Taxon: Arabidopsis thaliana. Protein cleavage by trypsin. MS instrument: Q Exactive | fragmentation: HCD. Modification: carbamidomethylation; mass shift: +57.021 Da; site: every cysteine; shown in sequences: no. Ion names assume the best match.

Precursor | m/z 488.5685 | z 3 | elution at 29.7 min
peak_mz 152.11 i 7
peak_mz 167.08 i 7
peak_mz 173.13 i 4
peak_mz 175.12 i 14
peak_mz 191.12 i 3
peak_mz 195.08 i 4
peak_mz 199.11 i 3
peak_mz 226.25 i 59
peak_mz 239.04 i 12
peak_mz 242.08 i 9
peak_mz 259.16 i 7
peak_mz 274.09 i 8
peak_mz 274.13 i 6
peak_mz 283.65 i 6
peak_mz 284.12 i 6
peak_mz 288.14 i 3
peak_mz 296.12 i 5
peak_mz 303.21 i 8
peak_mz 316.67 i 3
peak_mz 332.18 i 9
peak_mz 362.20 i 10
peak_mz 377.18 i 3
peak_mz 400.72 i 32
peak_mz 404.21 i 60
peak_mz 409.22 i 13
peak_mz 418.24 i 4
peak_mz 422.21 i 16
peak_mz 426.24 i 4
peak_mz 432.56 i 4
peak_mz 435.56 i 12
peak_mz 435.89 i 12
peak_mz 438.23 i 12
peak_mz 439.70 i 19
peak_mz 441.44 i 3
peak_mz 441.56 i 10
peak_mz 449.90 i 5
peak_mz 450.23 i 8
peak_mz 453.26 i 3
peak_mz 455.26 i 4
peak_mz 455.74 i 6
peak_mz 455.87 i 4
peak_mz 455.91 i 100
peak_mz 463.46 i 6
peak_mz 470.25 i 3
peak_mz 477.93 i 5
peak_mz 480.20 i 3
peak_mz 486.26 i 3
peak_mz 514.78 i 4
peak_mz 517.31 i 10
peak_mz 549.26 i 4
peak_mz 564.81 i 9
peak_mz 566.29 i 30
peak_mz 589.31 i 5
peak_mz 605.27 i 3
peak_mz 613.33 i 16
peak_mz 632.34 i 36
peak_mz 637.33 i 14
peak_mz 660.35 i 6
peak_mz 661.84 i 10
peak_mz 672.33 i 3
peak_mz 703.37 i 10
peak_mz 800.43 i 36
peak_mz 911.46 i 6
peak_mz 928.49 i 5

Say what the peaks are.
303.21	y2+ +RK
152.11	y2++
418.24	y3+ +D
517.31	y4+ +V
259.16	y4++
632.34	y5+ +D
316.67	y5++
703.37	y6+ +A
800.43	y7+ +P
400.72	y7++
928.49	y8+ +Q
564.81	y10++ +TV
613.33	y11++ +P
409.22	y11+++
239.04	b2+ +AS(ph)
911.46	y8-NH3+
455.74	y8-H2O++
438.23	b5-H3PO4+
566.29	b6-H3PO4+
455.91	p-H3PO4+++
199.11	internal PT
284.12	internal PAD
426.24	internal PTVQ

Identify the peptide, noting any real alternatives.
  AS(ph)PTVQPADVDRK, near certain, 99%